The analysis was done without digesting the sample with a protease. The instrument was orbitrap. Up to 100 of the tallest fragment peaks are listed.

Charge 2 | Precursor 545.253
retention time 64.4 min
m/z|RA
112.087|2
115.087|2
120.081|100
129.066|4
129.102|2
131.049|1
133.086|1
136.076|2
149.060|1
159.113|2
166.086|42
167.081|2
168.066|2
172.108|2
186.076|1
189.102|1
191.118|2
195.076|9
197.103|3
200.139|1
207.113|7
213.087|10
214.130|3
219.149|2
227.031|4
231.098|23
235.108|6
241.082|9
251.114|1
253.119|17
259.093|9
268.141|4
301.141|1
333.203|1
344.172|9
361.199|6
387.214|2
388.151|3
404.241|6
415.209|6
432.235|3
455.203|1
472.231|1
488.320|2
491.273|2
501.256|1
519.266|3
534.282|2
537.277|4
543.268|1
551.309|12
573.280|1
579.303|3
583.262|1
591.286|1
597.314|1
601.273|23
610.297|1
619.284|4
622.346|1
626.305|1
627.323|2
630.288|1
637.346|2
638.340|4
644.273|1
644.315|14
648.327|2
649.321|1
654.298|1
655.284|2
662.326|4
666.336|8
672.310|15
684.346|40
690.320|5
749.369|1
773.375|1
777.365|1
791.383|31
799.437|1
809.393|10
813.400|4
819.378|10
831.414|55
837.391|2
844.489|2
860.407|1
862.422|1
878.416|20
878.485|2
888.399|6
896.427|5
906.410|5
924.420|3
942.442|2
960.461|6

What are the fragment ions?
- y1 +F, 166.086
- y2 +S, 253.119
- y5 +RFA, 627.323
- y6 +G, 684.346
- y7 +F, 831.414
- y8 +E, 960.461
- b2 +EE, 259.093
- b5 +FGR, 619.284
- b7 +FA, 837.391
- b8 +S, 924.420
- y2-H2O, 235.108
- y5-NH3, 610.297
- y6-H2O, 666.336
- y7-H2O, 813.400
- y8-H2O, 942.442
- b2-H2O, 241.082
- b3-H2O, 388.151
- b5-H2O, 601.273
- b5-H2O++, 301.141
- b7-H2O, 819.378
- b8-H2O, 906.410
- a2, 231.098
- a5, 591.286
- a7, 809.393
- a8, 896.427
- GR internal, 214.130
- FGR internal, 361.199
- GRFA internal, 432.235
- R-NH3 immonium, 112.087
- F immonium, 120.081

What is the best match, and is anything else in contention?
EEFGRFASF [0.85]; else EEFGRAFSF [0.10]

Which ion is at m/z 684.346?
The identity of the m/z 684.346 peak is y6: the last 6 residues (GRFASF), charge 1+.

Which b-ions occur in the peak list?
b2, b5, b7 and b8.

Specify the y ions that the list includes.
y1, y2, y5, y6, y7 and y8.